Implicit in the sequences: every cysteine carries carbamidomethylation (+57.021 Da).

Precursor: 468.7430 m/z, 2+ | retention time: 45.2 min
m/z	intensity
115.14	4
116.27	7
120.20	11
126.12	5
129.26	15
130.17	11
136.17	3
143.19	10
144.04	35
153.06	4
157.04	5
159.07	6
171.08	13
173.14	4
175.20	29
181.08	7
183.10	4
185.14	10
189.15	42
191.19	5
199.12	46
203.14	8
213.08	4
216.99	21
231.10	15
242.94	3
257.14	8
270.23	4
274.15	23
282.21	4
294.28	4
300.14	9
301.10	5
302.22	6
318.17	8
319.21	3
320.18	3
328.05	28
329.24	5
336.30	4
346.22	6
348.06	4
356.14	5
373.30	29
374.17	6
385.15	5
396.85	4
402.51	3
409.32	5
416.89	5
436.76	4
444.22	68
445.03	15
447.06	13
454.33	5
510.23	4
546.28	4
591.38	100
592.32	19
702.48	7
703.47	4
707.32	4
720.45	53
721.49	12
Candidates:
1. DTEFAVVR: firm
PTMs: none
Formula: C41H65N11O14
Theoretical neutral mass: 935.4712 Da
Precursor error: +0.2 ppm
Share of listed intensity explained: 65%
Cleavages seen: 6 of 7
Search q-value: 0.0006
Order taken from the database: D1-T2
Matched peaks: 120.20: F immonium; 175.20: y1+; 189.15: a2+; 199.12: b2-H2O+; 216.99: b2+; 257.14: y2-NH3+; 274.15: y2+; 318.17: a3+; 328.05: b3-H2O+; 346.22: b3+; 373.30: y3+; 374.17: y3+ isotope; 444.22: y4+; 445.03: y4+ isotope; 546.28: b5-H2O+; 591.38: y5+; 592.32: y5+ isotope; 702.48: y6-H2O+; 720.45: y6+; 721.49: y6+ isotope

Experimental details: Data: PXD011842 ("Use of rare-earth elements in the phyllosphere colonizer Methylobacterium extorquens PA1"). Sample origin: Methylorubrum extorquens PA1. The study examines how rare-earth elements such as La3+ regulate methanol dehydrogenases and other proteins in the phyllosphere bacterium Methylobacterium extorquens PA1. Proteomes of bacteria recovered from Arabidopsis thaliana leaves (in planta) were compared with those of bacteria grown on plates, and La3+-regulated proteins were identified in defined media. Experimental condition: strain: PA1; material: bacterial cells. Digested with trypsin. MS instrument: Orbitrap Fusion | fragmentation: HCD. Fragments were measured at unit resolution, so match them within 0.5 m/z.